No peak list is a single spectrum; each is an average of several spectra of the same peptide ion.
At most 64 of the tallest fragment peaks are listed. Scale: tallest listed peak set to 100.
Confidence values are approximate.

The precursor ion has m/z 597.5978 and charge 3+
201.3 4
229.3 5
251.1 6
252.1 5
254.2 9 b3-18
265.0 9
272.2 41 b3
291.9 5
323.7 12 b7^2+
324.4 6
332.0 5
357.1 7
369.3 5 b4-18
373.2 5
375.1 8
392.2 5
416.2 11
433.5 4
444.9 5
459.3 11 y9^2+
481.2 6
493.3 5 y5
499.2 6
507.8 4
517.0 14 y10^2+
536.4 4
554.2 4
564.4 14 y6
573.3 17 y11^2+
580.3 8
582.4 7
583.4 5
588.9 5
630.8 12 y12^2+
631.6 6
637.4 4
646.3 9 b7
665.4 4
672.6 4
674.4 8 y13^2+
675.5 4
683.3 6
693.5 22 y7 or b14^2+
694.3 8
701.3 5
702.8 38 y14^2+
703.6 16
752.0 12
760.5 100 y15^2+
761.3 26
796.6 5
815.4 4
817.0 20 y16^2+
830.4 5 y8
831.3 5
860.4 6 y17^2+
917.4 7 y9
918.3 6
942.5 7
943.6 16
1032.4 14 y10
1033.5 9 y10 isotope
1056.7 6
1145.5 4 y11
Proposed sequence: ASIDGSDLDSHEASSGSR
Match probability: 99%
Modifications: none | Theoretical neutral mass: 1789.7715 Da | Species: Escherichia coli | Order not fixed by the main ion series: H11-E12, S14-R18

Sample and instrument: The sample analysed here came from Escherichia coli. Fragmentation: HCD. The fragment scans are low resolution (about ±0.5 m/z).